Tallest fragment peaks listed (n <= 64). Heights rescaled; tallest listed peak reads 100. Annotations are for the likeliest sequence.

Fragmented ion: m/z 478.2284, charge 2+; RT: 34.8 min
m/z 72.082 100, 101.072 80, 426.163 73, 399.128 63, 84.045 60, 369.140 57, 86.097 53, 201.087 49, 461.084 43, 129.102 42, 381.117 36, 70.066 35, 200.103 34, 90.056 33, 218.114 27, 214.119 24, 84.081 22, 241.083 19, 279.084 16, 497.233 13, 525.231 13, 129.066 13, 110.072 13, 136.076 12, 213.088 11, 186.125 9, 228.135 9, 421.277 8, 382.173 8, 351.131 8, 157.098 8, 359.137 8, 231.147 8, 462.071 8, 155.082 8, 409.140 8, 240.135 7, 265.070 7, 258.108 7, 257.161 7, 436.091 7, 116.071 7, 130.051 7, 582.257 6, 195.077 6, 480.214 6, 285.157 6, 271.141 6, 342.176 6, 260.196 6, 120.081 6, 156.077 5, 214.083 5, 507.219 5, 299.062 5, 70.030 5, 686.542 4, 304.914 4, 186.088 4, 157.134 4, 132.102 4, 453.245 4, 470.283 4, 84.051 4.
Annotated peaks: y1 +A = 90.06; y2 +Q = 218.11; b2 +[Gln->pyro-Glu]-QE = 241.08; b3 +Q = 369.14; b4 +G = 426.16; b5 +V = 525.23; b6 +G = 582.26; y2-H2O = 200.10; y2-NH3 = 201.09; b3-H2O = 351.13; b4-NH3 = 409.14; b5-H2O = 507.22; a1 = 84.05; a2 = 213.09; a5 = 497.23; internal GVG = 214.12; internal GVGG = 271.14; internal QGV = 285.16; internal QGVG = 342.18; V immonium = 72.08; Q immonium = 101.07
Call: [Gln->pyro-Glu]-QEQGVGGVQA [near certain, 99%]
Modifications: cyclisation to pyroglutamate on the N-terminus | Chemical formula: C39H62N12O16 | Monoisotopic mass: 954.4407 Da | Intensity explained: 54% | Cleavages seen: 7 of 9 | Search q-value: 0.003 | Residues the ladder does not order: Q1-E2, G7-V8

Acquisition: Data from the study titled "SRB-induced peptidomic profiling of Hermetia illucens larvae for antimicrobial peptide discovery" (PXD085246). The specimen is from Hermetia illucens. The study looks for antimicrobial peptides that black soldier fly larvae make when challenged with the sulfate-reducing bacterium Desulfovibrio vulgaris. Fifth-instar larvae injected with D. vulgaris were compared with untreated control larvae by peptidomics, and upregulated peptides were screened as antimicrobial candidates. Sample details: material: whole larvae; time: fifth-instar larvae, 24 h after challenge; treatment: untreated control; extract: 8 M urea lysate, ultrafiltration filtrate (peptides). The samples were not digested with a protease. The mass spectrometer used was Q Exactive HF-X, with HCD as the fragmentation method.